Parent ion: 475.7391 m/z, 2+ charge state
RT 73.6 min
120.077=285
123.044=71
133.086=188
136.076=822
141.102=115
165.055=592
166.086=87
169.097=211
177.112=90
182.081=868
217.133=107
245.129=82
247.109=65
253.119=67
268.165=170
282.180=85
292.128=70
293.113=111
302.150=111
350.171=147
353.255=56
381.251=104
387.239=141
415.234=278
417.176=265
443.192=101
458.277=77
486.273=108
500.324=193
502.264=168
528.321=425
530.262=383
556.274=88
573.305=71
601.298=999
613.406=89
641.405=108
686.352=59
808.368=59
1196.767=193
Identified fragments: 182.081 (y1); 253.119 (y2); 350.171 (y3); 417.176 (b4); 530.262 (b5); 601.298 (b6); 502.264 (a5); 573.305 (a6); 141.102 (int. AP-CO); 169.097 (int. AP); 217.133 (int. PF-CO); 245.129 (int. PF); 282.180 (int. LAP); 302.150 (int. PFG); 415.234 (int. PFGL); 486.273 (int. PFGLA); 136.076 (immonium Y)
Likeliest peptide: DPFGLAPAY
Confidence: confident
Mods: none
Monoisotopic mass: 949.4545 Da
Share of listed intensity explained: 59%
Species: Homo sapiens

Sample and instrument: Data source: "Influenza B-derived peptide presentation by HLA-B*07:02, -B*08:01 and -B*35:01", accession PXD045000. Sample: Homo sapiens. The study identifies influenza B virus peptides presented by HLA-B*07:02, -B*08:01 and -B*35:01, using C1R B-lymphoblastoid cells transfected with each allele, infected with influenza B or left uninfected, and profiling HLA class I immunopeptidomes. This deposit holds the uninfected C1R.B*07:02 and C1R.B*35:01 samples, each split into 9 peptide fraction pools. Experimental condition: strain: C1R.B*35:01; material: B-lymphoblastoid cells; genotype: transfected with HLA-B*35:01; treatment: uninfected; extract: HLA class I peptides immunopurified with W6/32 antibody; fraction: pool 3. Peptides analyzed as is, no protease digest. The spectra were recorded on Q Exactive.